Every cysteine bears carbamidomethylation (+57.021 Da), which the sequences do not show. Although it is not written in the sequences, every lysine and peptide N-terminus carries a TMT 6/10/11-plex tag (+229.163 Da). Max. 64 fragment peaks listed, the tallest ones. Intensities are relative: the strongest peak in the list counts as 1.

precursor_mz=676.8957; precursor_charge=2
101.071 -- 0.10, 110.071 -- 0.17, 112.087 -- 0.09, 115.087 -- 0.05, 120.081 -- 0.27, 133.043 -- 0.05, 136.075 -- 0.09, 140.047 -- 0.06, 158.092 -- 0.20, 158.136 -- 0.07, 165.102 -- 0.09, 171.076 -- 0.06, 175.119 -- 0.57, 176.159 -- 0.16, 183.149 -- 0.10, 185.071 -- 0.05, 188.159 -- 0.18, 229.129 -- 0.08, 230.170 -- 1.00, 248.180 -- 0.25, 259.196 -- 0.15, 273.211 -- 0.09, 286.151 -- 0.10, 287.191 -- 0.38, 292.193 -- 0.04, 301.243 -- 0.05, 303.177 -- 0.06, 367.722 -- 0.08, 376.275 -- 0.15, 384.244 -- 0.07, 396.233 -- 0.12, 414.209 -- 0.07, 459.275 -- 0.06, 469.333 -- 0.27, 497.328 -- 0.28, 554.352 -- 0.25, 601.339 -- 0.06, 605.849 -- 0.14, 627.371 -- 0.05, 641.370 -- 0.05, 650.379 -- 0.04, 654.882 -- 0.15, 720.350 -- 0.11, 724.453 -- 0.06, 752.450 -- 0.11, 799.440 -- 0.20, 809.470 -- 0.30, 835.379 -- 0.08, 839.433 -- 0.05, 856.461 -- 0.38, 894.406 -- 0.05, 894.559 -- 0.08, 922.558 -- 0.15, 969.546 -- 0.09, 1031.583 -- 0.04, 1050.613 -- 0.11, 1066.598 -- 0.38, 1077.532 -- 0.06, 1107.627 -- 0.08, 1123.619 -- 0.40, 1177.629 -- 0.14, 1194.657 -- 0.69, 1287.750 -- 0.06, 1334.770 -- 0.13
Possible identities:
- GPIGPTGLQGAR, 99%
Elemental formula: C56[13C]4H102N17[15N]O17; Precursor mass error: -0.5 ppm; Bonds covered: 10 of 11; Neutral mass: 1351.777 Da; Order not fixed by the main ion series: P5-T6
Assigned peaks:
101.071,imm Q
112.087,imm R-NH3
158.092,y1-NH3
175.119,y1
229.129,y2-NH3
230.170,cleaved tag
259.196,a1
286.151,y3-NH3
287.191,b1
303.177,y3
384.244,b2
414.209,y4-NH3
469.333,a3
497.328,b3
554.352,b4
601.339,y6
724.453,a6
752.450,b6
799.440,y8
809.470,b7
839.433,y9-NH3
856.461,y9
894.559,a8
922.558,b8
969.546,y10
1050.613,b9
1066.598,y11
1107.627,b10

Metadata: In terms of species, the sample is from Nematostella vectensis. Experimental condition: material: decellularized mesoglea (extracellular matrix). Cleaved with trypsin. The measurements were made on Q Exactive.